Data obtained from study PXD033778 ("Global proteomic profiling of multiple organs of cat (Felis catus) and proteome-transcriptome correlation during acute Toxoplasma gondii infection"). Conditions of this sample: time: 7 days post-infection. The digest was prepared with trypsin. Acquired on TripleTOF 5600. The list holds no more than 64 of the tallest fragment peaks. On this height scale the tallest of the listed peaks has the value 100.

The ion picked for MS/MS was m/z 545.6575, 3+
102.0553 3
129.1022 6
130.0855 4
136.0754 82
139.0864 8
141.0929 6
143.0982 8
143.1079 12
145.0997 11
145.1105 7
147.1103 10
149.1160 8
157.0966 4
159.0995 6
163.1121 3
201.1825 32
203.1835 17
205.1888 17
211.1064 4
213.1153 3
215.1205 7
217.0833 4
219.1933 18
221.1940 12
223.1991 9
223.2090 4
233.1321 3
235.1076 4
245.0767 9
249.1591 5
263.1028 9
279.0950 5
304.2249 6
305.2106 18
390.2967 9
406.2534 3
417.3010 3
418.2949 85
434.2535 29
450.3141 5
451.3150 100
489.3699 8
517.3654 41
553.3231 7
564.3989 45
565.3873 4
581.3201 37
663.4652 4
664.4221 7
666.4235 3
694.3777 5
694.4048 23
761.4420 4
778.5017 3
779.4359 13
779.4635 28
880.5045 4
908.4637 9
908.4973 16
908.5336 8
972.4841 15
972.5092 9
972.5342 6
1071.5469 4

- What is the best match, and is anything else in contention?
  1. (+304.21)-EFLYDVIK(+304.21): 99%

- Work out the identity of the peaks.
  {"immonium E": 102.0553, "immonium Y": 136.0754, "cleaved tag": 305.2106, "a1": 406.2534, "b1": 434.2535, "y1": 451.3150, "a2": 553.3231, "y2": 564.3989, "b2": 581.3201, "y3": 663.4652, "b3": 694.4048, "y4": 778.5017, "b5": 972.4841, "b6": 1071.5469}